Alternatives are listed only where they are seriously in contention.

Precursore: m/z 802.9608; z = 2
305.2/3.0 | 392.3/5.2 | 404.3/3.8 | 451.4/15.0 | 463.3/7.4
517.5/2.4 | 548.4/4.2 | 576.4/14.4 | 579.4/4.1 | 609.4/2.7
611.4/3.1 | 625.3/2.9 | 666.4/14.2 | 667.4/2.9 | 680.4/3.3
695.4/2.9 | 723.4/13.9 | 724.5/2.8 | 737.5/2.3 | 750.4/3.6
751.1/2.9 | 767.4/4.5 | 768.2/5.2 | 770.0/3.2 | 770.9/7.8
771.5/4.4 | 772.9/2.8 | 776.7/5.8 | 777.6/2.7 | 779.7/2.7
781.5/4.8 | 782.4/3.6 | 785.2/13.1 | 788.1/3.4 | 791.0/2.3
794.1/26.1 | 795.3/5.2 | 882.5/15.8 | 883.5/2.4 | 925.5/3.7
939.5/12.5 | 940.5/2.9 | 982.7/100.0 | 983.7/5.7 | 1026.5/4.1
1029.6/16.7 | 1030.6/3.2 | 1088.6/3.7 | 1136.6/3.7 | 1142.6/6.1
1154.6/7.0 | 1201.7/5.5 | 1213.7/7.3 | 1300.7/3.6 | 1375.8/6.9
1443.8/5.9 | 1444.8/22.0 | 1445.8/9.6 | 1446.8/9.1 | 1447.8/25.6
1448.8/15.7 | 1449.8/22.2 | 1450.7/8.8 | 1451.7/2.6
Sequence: [+304.2071]-SALFSESQK[+304.2071]
Posterior probability: 99%
Chemical formula: C59[13C]14H119N13[15N]4O22 | Precursor mass error: +0.2 ppm | Explained intensity: 36% | Bonds covered: 7 of 8 | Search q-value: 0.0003 | Protein's organism: Homo sapiens
Assigned peaks: 451.4 y1 | 579.4 y2 | 666.4 y3 | 882.5 y5 | 1029.6 y6 | 1142.6 y7 | 1213.7 y8 | 392.3 b1 | 463.3 b2 | 576.4 b3 | 723.4 b4 | 939.5 b6 | 1026.5 b7 | 1154.6 b8 | 1136.6 b8-H2O | 548.4 a3 | 695.4 a4 | 794.1 precursor-H2O++ | 667.4 y3 isotope | 724.5 b4 isotope | 883.5 y5 isotope | 940.5 b6 isotope | 1030.6 y6 isotope

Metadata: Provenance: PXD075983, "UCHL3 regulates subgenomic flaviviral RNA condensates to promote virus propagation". Organism: Homo sapiens. Proteins were proteolysed with trypsin. The spectra come from Q Exactive HF, and fragmentation was by CID. Fragments were measured at unit resolution, so match them within 0.5 m/z.